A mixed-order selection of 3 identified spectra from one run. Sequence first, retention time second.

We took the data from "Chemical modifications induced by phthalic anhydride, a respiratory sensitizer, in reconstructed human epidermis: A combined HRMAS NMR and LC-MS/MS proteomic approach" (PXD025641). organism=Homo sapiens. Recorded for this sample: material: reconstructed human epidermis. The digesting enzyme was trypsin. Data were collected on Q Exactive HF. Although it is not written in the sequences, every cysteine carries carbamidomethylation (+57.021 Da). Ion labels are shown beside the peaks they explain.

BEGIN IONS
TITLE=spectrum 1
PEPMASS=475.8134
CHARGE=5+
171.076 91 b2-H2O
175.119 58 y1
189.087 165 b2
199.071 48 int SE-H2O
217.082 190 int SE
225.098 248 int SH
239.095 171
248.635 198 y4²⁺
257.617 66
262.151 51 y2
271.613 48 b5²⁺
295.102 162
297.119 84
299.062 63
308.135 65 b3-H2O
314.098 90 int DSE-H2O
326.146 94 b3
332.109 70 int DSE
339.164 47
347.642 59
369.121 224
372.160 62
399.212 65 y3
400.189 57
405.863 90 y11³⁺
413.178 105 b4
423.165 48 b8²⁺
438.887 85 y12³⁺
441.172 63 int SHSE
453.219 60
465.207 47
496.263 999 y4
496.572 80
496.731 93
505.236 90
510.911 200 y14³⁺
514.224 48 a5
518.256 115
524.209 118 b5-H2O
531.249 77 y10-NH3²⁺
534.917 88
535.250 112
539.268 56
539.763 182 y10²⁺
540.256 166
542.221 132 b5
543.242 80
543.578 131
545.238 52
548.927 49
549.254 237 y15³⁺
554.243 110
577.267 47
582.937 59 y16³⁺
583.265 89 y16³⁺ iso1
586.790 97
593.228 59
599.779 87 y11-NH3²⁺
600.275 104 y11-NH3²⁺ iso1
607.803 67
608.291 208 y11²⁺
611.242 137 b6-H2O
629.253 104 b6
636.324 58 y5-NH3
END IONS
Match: TSHSESTDSEVHSGGSHR(+0.98)PHSR
Estimated confidence: 90%
tR = 14.4 min

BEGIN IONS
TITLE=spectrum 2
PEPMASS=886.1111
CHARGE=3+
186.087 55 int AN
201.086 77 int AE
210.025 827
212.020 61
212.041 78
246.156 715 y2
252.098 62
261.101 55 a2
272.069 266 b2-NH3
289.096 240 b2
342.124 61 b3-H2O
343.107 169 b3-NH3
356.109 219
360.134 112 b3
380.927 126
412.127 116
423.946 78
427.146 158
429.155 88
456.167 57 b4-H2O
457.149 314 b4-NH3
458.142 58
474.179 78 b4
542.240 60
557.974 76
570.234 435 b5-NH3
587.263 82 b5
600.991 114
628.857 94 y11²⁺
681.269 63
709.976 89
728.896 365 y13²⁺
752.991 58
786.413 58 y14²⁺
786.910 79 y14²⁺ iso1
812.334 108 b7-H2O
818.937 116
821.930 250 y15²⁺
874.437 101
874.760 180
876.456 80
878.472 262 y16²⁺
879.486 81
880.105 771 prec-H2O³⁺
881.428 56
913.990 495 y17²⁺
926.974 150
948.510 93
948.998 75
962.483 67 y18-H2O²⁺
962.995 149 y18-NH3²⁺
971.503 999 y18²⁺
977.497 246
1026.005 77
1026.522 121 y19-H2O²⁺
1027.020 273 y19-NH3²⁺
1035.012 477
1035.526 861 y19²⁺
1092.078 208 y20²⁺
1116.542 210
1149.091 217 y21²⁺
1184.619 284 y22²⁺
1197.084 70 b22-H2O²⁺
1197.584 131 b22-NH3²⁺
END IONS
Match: QCANLQN(+0.98)AIADAEQRGELALKDAR
Estimated confidence: 99%
tR = 111.1 min

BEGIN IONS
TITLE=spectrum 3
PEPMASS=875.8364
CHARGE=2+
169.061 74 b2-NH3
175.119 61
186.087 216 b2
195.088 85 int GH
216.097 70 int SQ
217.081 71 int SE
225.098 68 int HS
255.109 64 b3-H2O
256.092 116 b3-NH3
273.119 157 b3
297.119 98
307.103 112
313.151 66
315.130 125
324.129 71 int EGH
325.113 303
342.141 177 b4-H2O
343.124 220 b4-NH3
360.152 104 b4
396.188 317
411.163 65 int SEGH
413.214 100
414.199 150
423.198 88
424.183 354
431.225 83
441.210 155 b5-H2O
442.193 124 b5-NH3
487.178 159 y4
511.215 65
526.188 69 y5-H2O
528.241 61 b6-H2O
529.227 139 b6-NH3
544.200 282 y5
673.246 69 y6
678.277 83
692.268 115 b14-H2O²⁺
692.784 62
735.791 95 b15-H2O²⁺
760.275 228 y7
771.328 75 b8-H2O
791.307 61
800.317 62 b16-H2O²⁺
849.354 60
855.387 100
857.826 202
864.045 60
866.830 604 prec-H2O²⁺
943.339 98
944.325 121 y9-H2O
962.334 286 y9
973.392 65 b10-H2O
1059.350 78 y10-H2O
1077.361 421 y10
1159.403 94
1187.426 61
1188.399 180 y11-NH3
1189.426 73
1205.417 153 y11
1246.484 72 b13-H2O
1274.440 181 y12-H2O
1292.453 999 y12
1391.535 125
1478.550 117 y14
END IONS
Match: QGSSVSQDSDSEGHSED
Estimated confidence: 99%
tR = 25.4 min